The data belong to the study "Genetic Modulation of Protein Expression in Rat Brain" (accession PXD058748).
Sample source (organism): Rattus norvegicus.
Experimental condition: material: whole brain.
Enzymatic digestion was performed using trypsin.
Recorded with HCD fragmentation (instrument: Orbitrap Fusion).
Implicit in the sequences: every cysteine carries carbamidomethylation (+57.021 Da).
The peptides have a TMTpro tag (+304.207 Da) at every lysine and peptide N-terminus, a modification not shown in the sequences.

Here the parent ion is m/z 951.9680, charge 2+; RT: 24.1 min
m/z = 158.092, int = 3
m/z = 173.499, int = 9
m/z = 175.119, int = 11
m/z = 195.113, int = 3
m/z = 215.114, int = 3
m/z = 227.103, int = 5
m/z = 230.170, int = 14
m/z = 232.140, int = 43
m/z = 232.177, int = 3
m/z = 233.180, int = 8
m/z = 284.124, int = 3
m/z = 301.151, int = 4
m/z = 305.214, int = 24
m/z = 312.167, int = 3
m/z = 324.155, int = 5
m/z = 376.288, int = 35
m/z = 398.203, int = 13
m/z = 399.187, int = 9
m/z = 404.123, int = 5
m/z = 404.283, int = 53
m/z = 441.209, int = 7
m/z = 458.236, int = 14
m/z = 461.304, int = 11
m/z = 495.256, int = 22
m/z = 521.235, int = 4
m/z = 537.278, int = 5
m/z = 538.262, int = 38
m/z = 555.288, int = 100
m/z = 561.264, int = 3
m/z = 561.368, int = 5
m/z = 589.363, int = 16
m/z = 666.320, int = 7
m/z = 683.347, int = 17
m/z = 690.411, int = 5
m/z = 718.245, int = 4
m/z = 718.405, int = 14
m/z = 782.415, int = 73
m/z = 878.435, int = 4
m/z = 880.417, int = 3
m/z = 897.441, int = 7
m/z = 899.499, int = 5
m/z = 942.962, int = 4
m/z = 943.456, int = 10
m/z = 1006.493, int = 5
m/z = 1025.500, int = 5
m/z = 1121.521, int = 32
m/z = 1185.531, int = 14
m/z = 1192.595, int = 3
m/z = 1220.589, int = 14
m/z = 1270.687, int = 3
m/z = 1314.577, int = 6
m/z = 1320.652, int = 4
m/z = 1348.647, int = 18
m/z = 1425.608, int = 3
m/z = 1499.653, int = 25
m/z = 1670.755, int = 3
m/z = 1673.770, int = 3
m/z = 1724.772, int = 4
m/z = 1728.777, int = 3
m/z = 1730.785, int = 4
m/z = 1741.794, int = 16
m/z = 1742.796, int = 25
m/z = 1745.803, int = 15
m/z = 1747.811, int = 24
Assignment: VGQECQDVQPPEGR - 99%
Modifications: only the fixed ones
Molecular formula: C72[13C]7H128N22[15N]2O28S
Calculated mass: 1901.9226 Da
Precursor mass error: -0.6 ppm
Bonds covered: 12 of 13
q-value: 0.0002
Taxon: Rattus norvegicus
Measured neutral mass: 1901.921 Da
Ions assigned:
m/z = 158.092, int = 3, assignment = y(1)-NH3+
m/z = 173.499, int = 9, assignment = unknown
m/z = 175.119, int = 11, assignment = y(1)+
m/z = 195.113, int = 3, assignment = int PP
m/z = 215.114, int = 3, assignment = y(2)-NH3+
m/z = 227.103, int = 5, assignment = int PE
m/z = 230.170, int = 14, assignment = unknown
m/z = 232.140, int = 43, assignment = y(2)+
m/z = 232.177, int = 3, assignment = unknown
m/z = 233.180, int = 8, assignment = unknown
m/z = 284.124, int = 3, assignment = int PEG
m/z = 301.151, int = 4, assignment = unknown
m/z = 305.214, int = 24, assignment = whole tag
m/z = 312.167, int = 3, assignment = unknown
m/z = 324.155, int = 5, assignment = int PPE
m/z = 376.288, int = 35, assignment = a(1)+
m/z = 398.203, int = 13, assignment = unknown
m/z = 399.187, int = 9, assignment = unknown
m/z = 404.123, int = 5, assignment = int CQD
m/z = 404.283, int = 53, assignment = b(1)+
m/z = 441.209, int = 7, assignment = y(4)-NH3+
m/z = 458.236, int = 14, assignment = y(4)+
m/z = 461.304, int = 11, assignment = b(2)+
m/z = 495.256, int = 22, assignment = unknown
m/z = 521.235, int = 4, assignment = unknown
m/z = 537.278, int = 5, assignment = y(5)-H2O+
m/z = 538.262, int = 38, assignment = y(5)-NH3+
m/z = 555.288, int = 100, assignment = y(5)+
m/z = 561.264, int = 3, assignment = unknown
m/z = 561.368, int = 5, assignment = a(3)+
m/z = 589.363, int = 16, assignment = b(3)+
m/z = 666.320, int = 7, assignment = y(6)-NH3+
m/z = 683.347, int = 17, assignment = y(6)+
m/z = 690.411, int = 5, assignment = a(4)+
m/z = 718.245, int = 4, assignment = unknown
m/z = 718.405, int = 14, assignment = b(4)+
m/z = 782.415, int = 73, assignment = y(7)+
m/z = 878.435, int = 4, assignment = b(5)+
m/z = 880.417, int = 3, assignment = y(8)-NH3+
m/z = 897.441, int = 7, assignment = y(8)+
m/z = 899.499, int = 5, assignment = unknown
m/z = 942.962, int = 4, assignment = prec-H2O++
m/z = 943.456, int = 10, assignment = prec-NH3++
m/z = 1006.493, int = 5, assignment = b(6)+
m/z = 1025.500, int = 5, assignment = y(9)+
m/z = 1121.521, int = 32, assignment = b(7)+
m/z = 1185.531, int = 14, assignment = y(10)+
m/z = 1192.595, int = 3, assignment = a(8)+
m/z = 1220.589, int = 14, assignment = b(8)+
m/z = 1270.687, int = 3, assignment = unknown
m/z = 1314.577, int = 6, assignment = y(11)+
m/z = 1320.652, int = 4, assignment = a(9)+
m/z = 1348.647, int = 18, assignment = b(9)+
m/z = 1425.608, int = 3, assignment = y(12)-NH3+
m/z = 1499.653, int = 25, assignment = y(13)+
m/z = 1670.755, int = 3, assignment = unknown
m/z = 1673.770, int = 3, assignment = unknown
m/z = 1724.772, int = 4, assignment = unknown
m/z = 1728.777, int = 3, assignment = unknown
m/z = 1730.785, int = 4, assignment = unknown
m/z = 1741.794, int = 16, assignment = unknown
m/z = 1742.796, int = 25, assignment = unknown
m/z = 1745.803, int = 15, assignment = unknown
m/z = 1747.811, int = 24, assignment = unknown